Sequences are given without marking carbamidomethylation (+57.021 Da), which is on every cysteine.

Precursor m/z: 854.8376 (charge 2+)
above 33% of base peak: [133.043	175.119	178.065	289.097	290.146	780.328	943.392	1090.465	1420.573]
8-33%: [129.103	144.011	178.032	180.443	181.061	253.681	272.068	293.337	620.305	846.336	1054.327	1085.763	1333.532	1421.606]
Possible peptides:
1. CQSNEFYCSKDDR - 99%
Calculated monoisotopic mass: 1707.6617 Da; Cleavages seen: 8 of 12; Protein: MAM and LDL-receptor class A domain-containing protein (NEMVEDRAFT_v1g239043, A7RL31); Position in protein: 3632-3644; Taxon: Nematostella vectensis; Residues whose order the peaks leave open: C1-Q2, N4-E5, S9-D11
Annotation: 133.043 a1, 175.119 y1, 272.068 b2-NH3, 289.097 b2, 290.146 y2, 620.305 y5, 780.328 y6, 846.336 p-NH3++, 943.392 y7, 1090.465 y8, 1333.532 y10, 1420.573 y11

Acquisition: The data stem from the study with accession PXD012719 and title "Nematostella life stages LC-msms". The sample was obtained from Nematostella vectensis. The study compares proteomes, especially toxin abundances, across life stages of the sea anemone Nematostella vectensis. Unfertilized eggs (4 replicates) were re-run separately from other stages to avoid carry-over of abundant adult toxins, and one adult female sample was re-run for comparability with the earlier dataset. Digestion was done with trypsin. Acquisition: HCD on Q Exactive.